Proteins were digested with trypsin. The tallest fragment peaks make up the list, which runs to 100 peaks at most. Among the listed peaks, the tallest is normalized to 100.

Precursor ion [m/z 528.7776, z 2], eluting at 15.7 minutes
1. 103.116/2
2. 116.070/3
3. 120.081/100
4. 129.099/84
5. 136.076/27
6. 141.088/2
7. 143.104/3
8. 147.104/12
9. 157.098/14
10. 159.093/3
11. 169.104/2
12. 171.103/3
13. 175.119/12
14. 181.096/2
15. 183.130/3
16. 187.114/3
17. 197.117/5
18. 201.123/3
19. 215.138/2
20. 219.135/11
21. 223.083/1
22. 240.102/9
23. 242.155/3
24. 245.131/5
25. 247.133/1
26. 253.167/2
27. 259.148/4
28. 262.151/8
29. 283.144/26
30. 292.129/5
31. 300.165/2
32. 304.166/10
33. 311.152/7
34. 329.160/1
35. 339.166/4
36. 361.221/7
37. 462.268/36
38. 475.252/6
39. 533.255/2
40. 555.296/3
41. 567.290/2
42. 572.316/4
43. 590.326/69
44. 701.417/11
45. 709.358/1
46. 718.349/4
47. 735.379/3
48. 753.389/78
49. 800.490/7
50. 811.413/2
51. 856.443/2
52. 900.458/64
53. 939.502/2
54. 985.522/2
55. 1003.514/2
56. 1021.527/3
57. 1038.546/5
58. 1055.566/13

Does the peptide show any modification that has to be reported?
No modifications to list.

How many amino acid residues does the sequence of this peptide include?
It has 9 residues.

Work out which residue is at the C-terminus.
R (arginine).

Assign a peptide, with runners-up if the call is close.
GVFYQTVSR - high

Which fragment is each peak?
imm F	120.081
imm Y	136.076
b2	157.098
y1	175.119
int. TV	201.123
y2	262.151
int. YQ	292.129
b3	304.166
y3	361.221
y4	462.268
y5-H2O	572.316
y5	590.326
y6-H2O	735.379
y6	753.389
y7	900.458

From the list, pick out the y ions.
y1, y2, y3, y4, y5, y6 and y7.

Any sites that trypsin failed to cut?
No missed sites.

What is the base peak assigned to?
At m/z 120.081: imm F, corresponding to the immonium ion of phenylalanine.